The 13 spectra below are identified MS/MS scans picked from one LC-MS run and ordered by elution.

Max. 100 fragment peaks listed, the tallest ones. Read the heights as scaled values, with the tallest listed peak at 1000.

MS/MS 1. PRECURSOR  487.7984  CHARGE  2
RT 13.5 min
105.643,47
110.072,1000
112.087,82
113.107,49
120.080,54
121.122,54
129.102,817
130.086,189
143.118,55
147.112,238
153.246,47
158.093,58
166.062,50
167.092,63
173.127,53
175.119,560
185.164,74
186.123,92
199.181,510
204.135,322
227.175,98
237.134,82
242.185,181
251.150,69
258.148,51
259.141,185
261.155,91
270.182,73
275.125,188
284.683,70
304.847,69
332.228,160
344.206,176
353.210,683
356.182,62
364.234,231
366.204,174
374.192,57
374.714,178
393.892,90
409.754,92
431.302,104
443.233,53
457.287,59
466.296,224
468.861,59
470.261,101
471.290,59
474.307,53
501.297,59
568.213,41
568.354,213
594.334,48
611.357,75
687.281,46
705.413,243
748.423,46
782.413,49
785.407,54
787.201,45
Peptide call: (carb)-LIHHVKGK (99%)
Precursor mass error: +0.1 ppm | Protein match: Amine oxidase [flavin-containing] B (MAOB, P27338)
Peaks accounted for: imm H 110.07; a1 129.10; y1-NH3 130.09; y1 147.11; y2-H2O 186.12; y2 204.14; internal HV 237.13; a2 242.19; internal IH 251.15; b2 270.18; internal HH 275.13; y5++ 284.68; y3 332.23; y6++ 353.21; internal HHV 374.19; y7++ 409.75; y4 431.30; y5 568.35; y6 705.41

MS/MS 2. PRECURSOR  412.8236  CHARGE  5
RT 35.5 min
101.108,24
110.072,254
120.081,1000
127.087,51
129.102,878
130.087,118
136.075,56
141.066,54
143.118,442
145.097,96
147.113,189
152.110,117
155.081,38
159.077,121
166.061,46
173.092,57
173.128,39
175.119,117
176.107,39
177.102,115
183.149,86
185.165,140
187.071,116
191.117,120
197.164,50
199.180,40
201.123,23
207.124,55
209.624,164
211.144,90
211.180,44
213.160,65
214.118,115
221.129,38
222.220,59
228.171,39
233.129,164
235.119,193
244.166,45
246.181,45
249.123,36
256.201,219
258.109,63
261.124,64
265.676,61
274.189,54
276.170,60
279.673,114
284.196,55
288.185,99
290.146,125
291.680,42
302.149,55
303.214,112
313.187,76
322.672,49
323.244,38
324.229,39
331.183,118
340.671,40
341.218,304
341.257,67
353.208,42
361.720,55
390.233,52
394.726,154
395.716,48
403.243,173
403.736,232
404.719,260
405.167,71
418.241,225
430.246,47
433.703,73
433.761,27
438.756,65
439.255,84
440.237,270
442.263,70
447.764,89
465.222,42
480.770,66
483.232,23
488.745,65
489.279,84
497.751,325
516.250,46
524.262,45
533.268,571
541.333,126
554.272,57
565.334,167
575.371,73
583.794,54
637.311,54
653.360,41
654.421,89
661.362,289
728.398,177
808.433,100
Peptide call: KVIPHFTATADAFKDDRK (99%)
Precursor mass error: -1.7 ppm | Protein match: Protein disulfide-isomerase A5 (PDIA5, Q14554)
Peaks accounted for: a1 101.11; imm H 110.07; imm F 120.08; y1-H2O 129.10; y1-NH3 130.09; internal TA-CO 145.10; y1 147.11; y2++ 152.11; internal TA-H2O 155.08; internal AD-CO 159.08; internal TA 173.09; internal VI-CO 185.17; internal AD 187.07; internal PH-CO 207.12; y3++ 209.62; b2-NH3 211.14; internal VI 213.16; internal FT-CO 221.13; b2 228.17; internal PH 235.12; internal FT 249.12; internal ADA 258.11; internal FK 276.17; b5-NH3++ 279.67; b5++ 288.19; y2 303.21; y5-NH3++ 322.67; b3-H2O 323.24; b3-NH3 324.23; y5++ 331.18; b3 341.26; b6-NH3++ 353.21; b6++ 361.72; y6-H2O++ 395.72; b7-H2O++ 403.24; b7-NH3++ 403.74; y6++ 404.72; y3 418.24; b8-H2O++ 438.76; y7++ 440.24; b8++ 447.76; internal PHFT 483.23; y8-H2O++ 488.75; b9-H2O++ 489.28; y8++ 497.75; y9-H2O++ 524.26; y4 533.27; internal PHFTA 554.27; b5 575.37; y10++ 583.79; y5 661.36; y6 808.43

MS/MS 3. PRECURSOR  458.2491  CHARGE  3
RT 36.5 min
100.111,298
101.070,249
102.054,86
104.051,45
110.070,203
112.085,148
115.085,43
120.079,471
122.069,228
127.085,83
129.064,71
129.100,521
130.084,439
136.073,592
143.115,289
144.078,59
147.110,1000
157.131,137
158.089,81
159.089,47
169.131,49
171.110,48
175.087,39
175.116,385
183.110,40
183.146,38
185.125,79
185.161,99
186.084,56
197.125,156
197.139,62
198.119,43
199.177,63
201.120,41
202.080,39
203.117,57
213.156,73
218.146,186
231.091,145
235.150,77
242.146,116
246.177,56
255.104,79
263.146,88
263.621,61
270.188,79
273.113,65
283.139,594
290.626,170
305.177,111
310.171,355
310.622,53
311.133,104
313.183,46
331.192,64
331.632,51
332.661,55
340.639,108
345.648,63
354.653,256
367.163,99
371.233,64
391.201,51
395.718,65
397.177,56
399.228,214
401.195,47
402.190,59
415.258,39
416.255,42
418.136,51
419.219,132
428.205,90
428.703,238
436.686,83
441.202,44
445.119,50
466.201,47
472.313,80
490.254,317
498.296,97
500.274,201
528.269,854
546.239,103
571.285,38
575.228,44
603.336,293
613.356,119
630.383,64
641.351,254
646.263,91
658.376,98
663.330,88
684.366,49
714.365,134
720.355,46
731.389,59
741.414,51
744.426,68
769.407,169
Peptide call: RLEELQLANSAK with an M+1 precursor (90%)
Protein match: Myotubularin (MTM1, Q13496)
Peaks accounted for: imm Q 101.07; imm E 102.05; imm R-NH3 112.09; b2-NH3++ 127.09; y1-H2O 129.10; y1-NH3 130.08; y1 147.11; y2-NH3 201.12; y2 218.15; internal ANS-H2O 255.10; b2 270.19; internal ANS 273.11; y3 305.18; internal QLA 313.18; a3 371.23; b3 399.23; y4-NH3 402.19; y4 419.22; y5 490.25; a4 500.27; b4 528.27; y6 603.34; a5 613.36; b5 641.35; y7-NH3 714.37; y7 731.39; a6 741.41; b6 769.41

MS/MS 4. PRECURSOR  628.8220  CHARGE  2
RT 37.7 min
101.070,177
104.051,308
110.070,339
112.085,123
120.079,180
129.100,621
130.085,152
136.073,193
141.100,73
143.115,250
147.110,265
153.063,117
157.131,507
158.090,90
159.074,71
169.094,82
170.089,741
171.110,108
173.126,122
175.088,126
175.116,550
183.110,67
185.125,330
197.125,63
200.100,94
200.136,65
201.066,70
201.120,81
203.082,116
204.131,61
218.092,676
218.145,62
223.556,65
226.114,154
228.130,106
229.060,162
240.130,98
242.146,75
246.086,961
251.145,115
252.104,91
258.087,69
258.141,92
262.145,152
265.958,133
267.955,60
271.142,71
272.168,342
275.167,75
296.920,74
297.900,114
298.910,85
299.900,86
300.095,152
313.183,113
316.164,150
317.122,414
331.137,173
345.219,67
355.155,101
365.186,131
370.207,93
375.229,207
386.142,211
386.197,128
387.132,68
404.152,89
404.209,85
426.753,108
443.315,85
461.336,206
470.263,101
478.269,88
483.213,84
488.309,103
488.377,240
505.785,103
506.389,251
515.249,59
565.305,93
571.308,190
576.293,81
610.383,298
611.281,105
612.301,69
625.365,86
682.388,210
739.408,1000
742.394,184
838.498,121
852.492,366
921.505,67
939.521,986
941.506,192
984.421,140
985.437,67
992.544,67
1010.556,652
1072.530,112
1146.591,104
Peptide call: NMASLGGHIISR with an M+1 precursor (90%)
Protein match: Aldehyde oxidase (AOX1, Q06278)
Peaks accounted for: imm M 104.05; imm H 110.07; imm R-NH3 112.09; internal LG-CO 143.12; y1-NH3 158.09; internal AS 159.07; internal LG 171.11; internal SL-CO 173.13; internal MA-CO 175.09; y1 175.12; internal SL-H2O 183.11; internal SL 201.12; internal MA 203.08; a2 218.09; internal LGG 228.13; b2-NH3 229.06; internal SLG-H2O 240.13; b2 246.09; internal HI 251.15; internal GGH 252.10; internal SLG 258.14; y2 262.15; b3-NH3 300.10; b3 317.12; internal LGGH 365.19; y7++ 370.21; y3 375.23; b4-H2O 386.14; b4 404.15; y8++ 426.75; y9++ 470.26; y4 488.31; y10++ 505.79; y5 625.37; y6 682.39; y7 739.41; y8 852.49; y9-H2O 921.51; y9 939.52; y10-H2O 992.54; y10 1010.56

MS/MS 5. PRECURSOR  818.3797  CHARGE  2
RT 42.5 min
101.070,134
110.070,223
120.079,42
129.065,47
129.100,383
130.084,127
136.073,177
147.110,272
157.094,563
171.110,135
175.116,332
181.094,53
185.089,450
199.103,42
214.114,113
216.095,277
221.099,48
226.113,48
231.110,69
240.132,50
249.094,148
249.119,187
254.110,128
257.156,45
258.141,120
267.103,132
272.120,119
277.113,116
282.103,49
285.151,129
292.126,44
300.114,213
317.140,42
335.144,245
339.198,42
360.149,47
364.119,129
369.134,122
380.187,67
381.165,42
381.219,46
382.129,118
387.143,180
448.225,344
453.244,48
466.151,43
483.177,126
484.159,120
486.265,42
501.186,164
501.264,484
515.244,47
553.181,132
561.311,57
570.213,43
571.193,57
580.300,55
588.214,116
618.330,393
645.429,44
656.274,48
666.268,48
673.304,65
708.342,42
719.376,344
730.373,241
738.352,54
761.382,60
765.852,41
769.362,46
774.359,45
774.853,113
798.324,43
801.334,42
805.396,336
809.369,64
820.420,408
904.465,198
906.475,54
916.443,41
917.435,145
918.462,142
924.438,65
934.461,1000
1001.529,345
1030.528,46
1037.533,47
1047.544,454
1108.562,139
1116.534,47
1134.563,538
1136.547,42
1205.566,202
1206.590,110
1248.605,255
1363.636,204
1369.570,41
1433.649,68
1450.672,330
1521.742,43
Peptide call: SPSDNSLNTTGIIC(cam)R with an M+1 precursor (90%)
Protein match: Trafficking protein particle complex subunit 10 (TRAPPC10, P48553)
Peaks accounted for: a2 157.09; internal GI 171.11; y1 175.12; b2 185.09; internal NT 216.10; b3-H2O 254.11; b3 272.12; internal PSD-H2O 282.10; internal PSD 300.11; internal NTT 317.14; y2 335.14; b4-H2O 369.13; b4 387.14; y3 448.23; b5-H2O 483.18; b5-NH3 484.16; b5 501.19; y4 561.31; b6-NH3 571.19; b6 588.21; y5 618.33; y6 719.38; y14-NH3++ 765.85; y14++ 774.36; prec-NH3++ 809.37; y7 820.42; y8-H2O 916.44; y8-NH3 917.44; y8 934.46; y9 1047.54; y11 1248.61; y12 1363.64; y13-NH3 1433.65; y13 1450.67

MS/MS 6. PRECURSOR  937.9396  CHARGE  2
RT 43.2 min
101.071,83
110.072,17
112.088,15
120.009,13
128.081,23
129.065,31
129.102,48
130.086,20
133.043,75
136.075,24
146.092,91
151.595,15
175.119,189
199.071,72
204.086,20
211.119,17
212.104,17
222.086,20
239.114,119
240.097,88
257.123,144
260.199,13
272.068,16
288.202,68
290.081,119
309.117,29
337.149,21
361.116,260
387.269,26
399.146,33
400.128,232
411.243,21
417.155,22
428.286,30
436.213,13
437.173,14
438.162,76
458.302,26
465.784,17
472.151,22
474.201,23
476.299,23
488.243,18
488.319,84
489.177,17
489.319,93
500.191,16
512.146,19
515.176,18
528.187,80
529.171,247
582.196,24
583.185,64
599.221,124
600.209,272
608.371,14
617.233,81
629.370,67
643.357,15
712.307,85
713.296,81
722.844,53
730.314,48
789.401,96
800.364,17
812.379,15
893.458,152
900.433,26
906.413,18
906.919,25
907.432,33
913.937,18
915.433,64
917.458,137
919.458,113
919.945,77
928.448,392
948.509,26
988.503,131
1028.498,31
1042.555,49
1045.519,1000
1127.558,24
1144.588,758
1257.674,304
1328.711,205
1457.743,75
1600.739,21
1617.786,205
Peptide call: QQC(cam)EAIVGAQC(cam)GNAVLR with an M+1 precursor (90%)
Protein match: tRNA (cytosine(72)-C(5))-methyltransferase NSUN6 (NSUN6, Q8TEA1)
Peaks accounted for: a1 101.07; imm R-NH3 112.09; internal GA 129.07; imm C(cam) 133.04; y1 175.12; b2-H2O 239.11; b2-NH3 240.10; b2 257.12; internal C(cam)E-H2O 272.07; y2 288.20; internal C(cam)E 290.08; internal C(cam)EA 361.12; y3 387.27; b3-H2O 399.15; b3-NH3 400.13; b3 417.16; y4 458.30; internal C(cam)EAI 474.20; internal QC(cam)EA 489.18; b4-H2O 528.19; b4-NH3 529.17; b5-H2O 599.22; b5-NH3 600.21; b5 617.23; y6 629.37; b6-H2O 712.31; b6-NH3 713.30; b6 730.31; y7 789.40; y8-NH3 900.43; y8 917.46; prec-H2O++ 928.45; y9 988.50; y10-NH3 1028.50; y10 1045.52; y11-NH3 1127.56; y11 1144.59; y12 1257.67; y13 1328.71; y14 1457.74; y15-NH3 1600.74; y15 1617.79

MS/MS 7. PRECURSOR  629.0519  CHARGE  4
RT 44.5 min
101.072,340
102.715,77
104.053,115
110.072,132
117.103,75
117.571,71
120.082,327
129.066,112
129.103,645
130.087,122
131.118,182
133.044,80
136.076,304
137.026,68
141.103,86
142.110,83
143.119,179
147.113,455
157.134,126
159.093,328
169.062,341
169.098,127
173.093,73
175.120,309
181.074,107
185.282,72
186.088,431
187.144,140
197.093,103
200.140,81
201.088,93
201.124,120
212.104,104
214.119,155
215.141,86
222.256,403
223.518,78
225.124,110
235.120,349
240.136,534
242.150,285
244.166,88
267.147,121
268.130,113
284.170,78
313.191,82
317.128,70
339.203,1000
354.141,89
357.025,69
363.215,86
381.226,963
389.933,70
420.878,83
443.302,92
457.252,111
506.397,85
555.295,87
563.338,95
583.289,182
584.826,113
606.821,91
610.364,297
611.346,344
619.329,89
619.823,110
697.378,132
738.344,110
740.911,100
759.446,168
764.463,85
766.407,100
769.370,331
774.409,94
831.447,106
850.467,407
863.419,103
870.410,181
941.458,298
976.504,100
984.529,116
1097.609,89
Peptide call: (carb)-VNAVNPTVVMTSMGQATWSDPHK (90%)
Precursor mass error: -2.1 ppm | Protein match: L-xylulose reductase (DCXR, Q7Z4W1)
Peaks accounted for: imm Q 101.07; imm M 104.05; imm H 110.07; y1-H2O 129.10; y1-NH3 130.09; y1 147.11; imm W 159.09; y2-NH3 267.15; y2 284.17; internal MGQ 317.13; y3-H2O 363.22; y3 381.23; y5 583.29; y6 769.37; y7 870.41; y8 941.46

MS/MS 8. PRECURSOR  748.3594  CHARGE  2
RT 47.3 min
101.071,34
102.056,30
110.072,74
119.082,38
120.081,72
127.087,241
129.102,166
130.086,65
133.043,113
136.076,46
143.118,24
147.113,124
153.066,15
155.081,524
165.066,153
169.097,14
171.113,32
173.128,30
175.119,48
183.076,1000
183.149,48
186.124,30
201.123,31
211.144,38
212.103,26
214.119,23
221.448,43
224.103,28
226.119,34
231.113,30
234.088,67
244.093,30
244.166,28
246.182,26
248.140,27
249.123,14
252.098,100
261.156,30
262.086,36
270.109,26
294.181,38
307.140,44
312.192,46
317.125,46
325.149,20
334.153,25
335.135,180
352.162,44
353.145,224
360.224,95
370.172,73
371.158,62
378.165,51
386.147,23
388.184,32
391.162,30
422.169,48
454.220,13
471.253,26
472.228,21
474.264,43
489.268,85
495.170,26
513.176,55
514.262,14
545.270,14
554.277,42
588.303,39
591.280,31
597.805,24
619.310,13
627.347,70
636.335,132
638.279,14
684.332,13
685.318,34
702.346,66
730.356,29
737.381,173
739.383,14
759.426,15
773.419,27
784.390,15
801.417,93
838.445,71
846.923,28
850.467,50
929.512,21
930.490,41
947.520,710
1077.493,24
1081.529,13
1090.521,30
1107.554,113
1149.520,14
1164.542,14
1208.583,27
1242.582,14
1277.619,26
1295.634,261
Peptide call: (ac)-ASSTC(cam)PLTFENVK (99%)
Precursor mass error: +1.2 ppm | Protein match: Short/branched chain specific acyl-CoA dehydrogenase, mitochondrial (ACADSB, P45954)
Peaks accounted for: imm E 102.06; imm F 120.08; y1-H2O 129.10; y1-NH3 130.09; imm C(cam) 133.04; y1 147.11; b2-H2O 183.08; internal PL-CO 183.15; internal NV-CO 186.12; internal PL 211.14; internal NV 214.12; internal TF-H2O 231.11; internal EN 244.09; y2 246.18; internal TF 249.12; internal TC(cam) 262.09; b3-H2O 270.11; internal PLT-H2O 294.18; internal PLT 312.19; y3 360.22; b4-H2O 371.16; internal TFE 378.17; internal FEN 391.16; y4-H2O 471.25; y8++ 474.26; y4 489.27; y9-H2O++ 545.27; y9++ 554.28; internal PLTFE 588.30; y5-NH3 619.31; y5 636.34; internal PLTFEN 702.35; y6 737.38; y7 850.47; y8-H2O 929.51; y8-NH3 930.49; y8 947.52; y9-NH3 1090.52; y9 1107.55; y10 1208.58; y11-H2O 1277.62; y11 1295.63

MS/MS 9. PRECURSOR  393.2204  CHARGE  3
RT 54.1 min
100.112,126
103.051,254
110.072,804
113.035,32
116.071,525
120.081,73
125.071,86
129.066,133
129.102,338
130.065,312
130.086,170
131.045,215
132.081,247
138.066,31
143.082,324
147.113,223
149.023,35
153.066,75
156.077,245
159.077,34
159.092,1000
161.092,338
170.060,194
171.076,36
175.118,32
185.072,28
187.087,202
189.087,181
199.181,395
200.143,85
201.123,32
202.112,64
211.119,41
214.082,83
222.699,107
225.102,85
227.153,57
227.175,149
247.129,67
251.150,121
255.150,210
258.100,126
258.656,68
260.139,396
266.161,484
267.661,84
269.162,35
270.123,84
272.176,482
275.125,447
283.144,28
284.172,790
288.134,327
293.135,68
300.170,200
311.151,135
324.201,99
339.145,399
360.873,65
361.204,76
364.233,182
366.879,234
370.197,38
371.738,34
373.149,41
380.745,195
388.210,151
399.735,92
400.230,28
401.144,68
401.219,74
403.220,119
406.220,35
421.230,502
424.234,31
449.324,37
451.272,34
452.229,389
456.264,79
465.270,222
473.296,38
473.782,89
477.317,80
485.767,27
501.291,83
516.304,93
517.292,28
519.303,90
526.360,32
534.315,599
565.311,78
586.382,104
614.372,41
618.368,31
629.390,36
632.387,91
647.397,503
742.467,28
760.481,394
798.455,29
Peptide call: (carb)-STWLILHHK (99%)
Precursor mass error: -0.9 ppm | Protein match: Cytochrome b5 (CYB5A, P00167)
Peaks accounted for: a1 103.05; imm H 110.07; y1-H2O 129.10; y1-NH3 130.09; b1 131.05; y1 147.11; imm W 159.09; y3++ 211.12; b2-H2O 214.08; y2-H2O 266.16; y4++ 267.66; y2 284.17; y5++ 324.20; internal ILH 364.23; y6++ 380.75; internal LHH 388.21; internal TWL 401.22; y3-H2O 403.22; y3 421.23; y7-NH3++ 465.27; y7++ 473.78; internal LILH 477.32; internal ILHH 501.29; y4-H2O 516.30; y4-NH3 517.29; y4 534.32; y5 647.40; y6 760.48

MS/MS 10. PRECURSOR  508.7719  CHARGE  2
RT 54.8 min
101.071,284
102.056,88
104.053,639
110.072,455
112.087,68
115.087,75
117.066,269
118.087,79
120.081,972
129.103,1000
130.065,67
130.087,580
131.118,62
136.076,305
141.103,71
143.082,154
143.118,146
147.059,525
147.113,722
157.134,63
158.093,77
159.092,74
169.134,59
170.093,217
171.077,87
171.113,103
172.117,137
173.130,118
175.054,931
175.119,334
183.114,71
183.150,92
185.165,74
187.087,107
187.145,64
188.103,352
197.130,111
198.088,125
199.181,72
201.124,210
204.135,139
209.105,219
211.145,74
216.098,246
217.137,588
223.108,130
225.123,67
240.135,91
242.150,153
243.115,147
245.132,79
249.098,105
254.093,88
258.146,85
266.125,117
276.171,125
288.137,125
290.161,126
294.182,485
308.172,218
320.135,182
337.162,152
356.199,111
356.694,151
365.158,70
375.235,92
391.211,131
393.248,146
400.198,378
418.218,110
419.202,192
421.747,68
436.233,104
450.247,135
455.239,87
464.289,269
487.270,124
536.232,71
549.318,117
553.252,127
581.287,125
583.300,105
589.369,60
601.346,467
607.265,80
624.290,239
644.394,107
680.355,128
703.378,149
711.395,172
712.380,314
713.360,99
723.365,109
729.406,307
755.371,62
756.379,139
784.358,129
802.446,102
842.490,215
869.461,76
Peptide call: (carb)-MIQHAVFK (99%)
Precursor mass error: +1.9 ppm | Protein match: Signal recognition particle subunit SRP54 (SRP54, P61011)
Peaks accounted for: imm Q 101.07; imm M 104.05; imm H 110.07; imm F 120.08; y1-H2O 129.10; y1-NH3 130.09; internal AV-CO 143.12; a1 147.06; y1 147.11; internal AV 171.11; b1 175.05; internal HA 209.11; internal IQ 242.15; internal QH 266.13; y2-H2O 276.17; b2 288.14; y2 294.18; internal HAV 308.17; internal QHA 337.16; y6-NH3++ 356.69; y3 393.25; y7++ 421.75; internal QHAV 436.23; internal IQHA 450.25; internal HAVF 455.24; y4 464.29; b4-NH3 536.23; b4 553.25; y5 601.35; b5-NH3 607.27; b5 624.29; y6-NH3 712.38; b6 723.37; y6 729.41; y7 842.49

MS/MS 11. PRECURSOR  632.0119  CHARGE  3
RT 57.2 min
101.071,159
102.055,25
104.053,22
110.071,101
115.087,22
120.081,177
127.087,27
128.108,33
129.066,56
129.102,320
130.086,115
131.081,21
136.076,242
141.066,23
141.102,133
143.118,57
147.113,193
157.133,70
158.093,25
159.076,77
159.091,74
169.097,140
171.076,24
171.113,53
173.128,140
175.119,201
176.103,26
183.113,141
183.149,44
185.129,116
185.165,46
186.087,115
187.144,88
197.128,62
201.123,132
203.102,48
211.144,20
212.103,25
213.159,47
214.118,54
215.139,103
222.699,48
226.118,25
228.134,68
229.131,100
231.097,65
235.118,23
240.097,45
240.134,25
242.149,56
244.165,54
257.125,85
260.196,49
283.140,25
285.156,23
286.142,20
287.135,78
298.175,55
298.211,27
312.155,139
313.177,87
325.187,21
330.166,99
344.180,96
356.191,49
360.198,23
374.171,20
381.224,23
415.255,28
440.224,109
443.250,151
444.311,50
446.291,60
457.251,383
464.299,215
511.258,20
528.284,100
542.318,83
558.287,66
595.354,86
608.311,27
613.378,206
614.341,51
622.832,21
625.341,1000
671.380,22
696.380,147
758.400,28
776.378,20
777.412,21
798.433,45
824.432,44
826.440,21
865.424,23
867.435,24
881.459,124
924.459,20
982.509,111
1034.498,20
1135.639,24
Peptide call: VTELVQQLTGQAPAPGQR with an M+1 precursor (90%)
Protein match: Ubiquitin-like modifier-activating enzyme 7 (UBA7, P41226)
Peaks accounted for: imm Q 101.07; imm E 102.06; internal TG-CO 131.08; internal TG-H2O 141.07; internal AP-CO 141.10; y1-NH3 158.09; internal TG 159.08; internal AP 169.10; a2 173.13; y1 175.12; b2-H2O 183.11; internal LV-CO 185.17; internal GQ 186.09; internal LT-CO 187.14; internal LT-H2O 197.13; b2 201.12; internal TE-CO 203.10; internal LV 213.16; internal LT 215.14; internal APG 226.12; internal VQ 228.13; y4++ 229.13; internal TE 231.10; internal APA 240.13; internal QL 242.15; internal QQ 257.13; internal PGQ 283.14; internal TGQ 287.14; b3-H2O 312.16; y6++ 313.18; b3 330.17; internal TEL 344.18; internal VQQ 356.19; y3 360.20; a4 415.26; y4-NH3 440.22; b4 443.25; y4 457.25; y5-NH3 511.26; y5 528.28; b5 542.32; y6-NH3 608.31; y6 625.34; y7 696.38; b7 798.43; y8 824.43; y9 881.46; y10 982.51

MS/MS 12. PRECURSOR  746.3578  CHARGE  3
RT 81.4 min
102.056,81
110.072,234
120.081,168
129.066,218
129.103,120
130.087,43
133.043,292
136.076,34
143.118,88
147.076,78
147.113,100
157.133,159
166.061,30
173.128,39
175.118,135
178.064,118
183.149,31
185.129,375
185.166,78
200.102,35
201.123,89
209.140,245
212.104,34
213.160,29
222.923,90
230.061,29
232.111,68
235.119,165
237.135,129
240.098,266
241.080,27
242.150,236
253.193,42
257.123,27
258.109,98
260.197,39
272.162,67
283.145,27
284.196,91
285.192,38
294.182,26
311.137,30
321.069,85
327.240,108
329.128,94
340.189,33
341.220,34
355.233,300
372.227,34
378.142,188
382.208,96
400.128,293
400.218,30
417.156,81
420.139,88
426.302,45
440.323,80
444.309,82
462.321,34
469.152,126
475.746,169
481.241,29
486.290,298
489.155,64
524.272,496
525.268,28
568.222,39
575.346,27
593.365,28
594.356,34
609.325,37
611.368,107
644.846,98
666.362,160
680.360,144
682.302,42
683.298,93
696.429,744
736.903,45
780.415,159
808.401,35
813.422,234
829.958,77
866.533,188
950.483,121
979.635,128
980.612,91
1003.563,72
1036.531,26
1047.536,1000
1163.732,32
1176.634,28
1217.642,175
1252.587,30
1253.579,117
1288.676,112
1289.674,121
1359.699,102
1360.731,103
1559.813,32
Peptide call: EQC(cam)C(cam)VSLAAGLPHFSSGIFR with an M+1 precursor (90%)
Protein match: Glycogen debranching enzyme (AGL, P35573)
Peaks accounted for: a1 102.06; imm H 110.07; imm F 120.08; imm C(cam) 133.04; y1 175.12; internal AAG 200.10; b2-H2O 240.10; b2-NH3 241.08; internal AGL 242.15; b2 258.11; internal SLA 272.16; b3-H2O 400.13; internal C(cam)C(cam)V 420.14; y8++ 475.75; y9++ 524.27; y11++ 609.33; y12++ 644.85; y6 666.36; y13++ 680.36; y14++ 736.90; y15++ 780.42; y7 813.42; y16++ 829.96; y8 950.48; y9 1047.54; y11 1217.64; y12 1288.68; y12 M+1 1289.67; y13 1359.70; y15 1559.81

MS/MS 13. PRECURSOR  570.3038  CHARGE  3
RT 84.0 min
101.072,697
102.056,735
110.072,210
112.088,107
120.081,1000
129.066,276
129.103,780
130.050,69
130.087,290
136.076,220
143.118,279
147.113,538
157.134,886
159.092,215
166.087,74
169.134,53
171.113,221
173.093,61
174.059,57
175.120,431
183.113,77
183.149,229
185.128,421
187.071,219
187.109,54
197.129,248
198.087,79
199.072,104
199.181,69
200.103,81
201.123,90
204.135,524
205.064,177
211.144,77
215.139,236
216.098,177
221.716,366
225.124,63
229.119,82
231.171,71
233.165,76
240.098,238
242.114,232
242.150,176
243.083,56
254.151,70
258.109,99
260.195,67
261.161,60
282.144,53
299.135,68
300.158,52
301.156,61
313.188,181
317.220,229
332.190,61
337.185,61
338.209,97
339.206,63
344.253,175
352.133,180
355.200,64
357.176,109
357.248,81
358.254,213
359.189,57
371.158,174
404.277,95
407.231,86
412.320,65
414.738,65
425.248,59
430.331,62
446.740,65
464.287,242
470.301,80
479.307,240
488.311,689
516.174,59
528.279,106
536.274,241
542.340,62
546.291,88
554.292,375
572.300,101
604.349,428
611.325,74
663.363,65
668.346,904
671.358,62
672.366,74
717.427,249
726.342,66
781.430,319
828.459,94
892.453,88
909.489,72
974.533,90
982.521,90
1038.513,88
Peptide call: ALQSTAVEQIGM(ox)FLGK (99%)
Precursor mass error: +1.8 ppm | Protein match: Atypical kinase COQ8A, mitochondrial (COQ8A, Q8NI60)
Peaks accounted for: imm Q 101.07; imm E 102.06; imm F 120.08; y1-H2O 129.10; y1-NH3 130.09; y1 147.11; a2 157.13; b2 185.13; y2-NH3 187.11; y2 204.14; internal AVE-H2O 282.14; internal AVE 300.16; b3 313.19; y3 317.22; internal GM(ox)F 352.13; internal VEQ 357.18; y4 464.29; b6-H2O 554.29; b6 572.30; y6-CH4SO 604.35; y5 611.33; y6 668.35; y7-CH4SO 717.43; y7 781.43; y8 909.49; y9-CH4SO 974.53

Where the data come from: This one is from Homo sapiens. Recorded for this sample: material: liver tissue; method: LC-MS/MS, Q Exactive HF. Proteolytic enzyme: trypsin. Fragmentation: HCD.